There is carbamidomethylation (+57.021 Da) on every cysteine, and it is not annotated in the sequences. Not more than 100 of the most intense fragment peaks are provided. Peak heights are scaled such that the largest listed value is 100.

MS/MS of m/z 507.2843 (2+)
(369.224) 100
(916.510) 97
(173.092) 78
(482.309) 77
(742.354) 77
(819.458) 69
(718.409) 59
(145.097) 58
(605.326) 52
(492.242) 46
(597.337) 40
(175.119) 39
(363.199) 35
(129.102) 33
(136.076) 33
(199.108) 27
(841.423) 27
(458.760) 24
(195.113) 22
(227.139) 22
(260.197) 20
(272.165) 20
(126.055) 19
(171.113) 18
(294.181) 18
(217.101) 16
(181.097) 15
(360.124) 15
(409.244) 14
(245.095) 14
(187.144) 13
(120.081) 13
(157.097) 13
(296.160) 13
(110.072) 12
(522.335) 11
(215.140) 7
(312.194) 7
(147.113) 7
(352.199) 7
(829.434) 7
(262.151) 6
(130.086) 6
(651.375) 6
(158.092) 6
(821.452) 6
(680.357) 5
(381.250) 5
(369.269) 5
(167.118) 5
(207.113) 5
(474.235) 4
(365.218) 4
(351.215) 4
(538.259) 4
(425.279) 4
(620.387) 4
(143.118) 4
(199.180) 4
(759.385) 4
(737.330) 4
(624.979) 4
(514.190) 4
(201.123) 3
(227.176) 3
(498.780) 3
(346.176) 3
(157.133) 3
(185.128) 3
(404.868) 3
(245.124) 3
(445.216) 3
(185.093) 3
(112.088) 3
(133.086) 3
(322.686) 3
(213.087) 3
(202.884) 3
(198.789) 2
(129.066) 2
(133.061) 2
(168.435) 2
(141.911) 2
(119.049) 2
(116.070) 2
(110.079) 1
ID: PPTLLETSR, 0.99
Mods: none
Formula: C44H76N12O15
Calculated monoisotopic mass: 1012.5553 Da
Error: -1.2 ppm
Explained intensity: 37%
Protein's organism: Homo sapiens
Labelled peaks:
* 112.088 = imm R-NH3
* 158.092 = y1-NH3
* 167.118 = a2
* 175.119 = y1
* 195.113 = b2
* 245.124 = y2-NH3
* 262.151 = y2
* 294.181 = internal-PTL-H2O
* 296.160 = b3
* 312.194 = internal-PTL
* 346.176 = y3-NH3
* 363.199 = y3
* 381.250 = a4
* 409.244 = b4
* 425.279 = internal-PTLL
* 458.760 = y8^2+
* 474.235 = y4-H2O
* 492.242 = y4
* 605.326 = y5
* 651.375 = b6
* 718.409 = y6
* 819.458 = y7
* 916.510 = y8

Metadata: Species sampled: Homo sapiens. MS2 fragmentation method: HCD.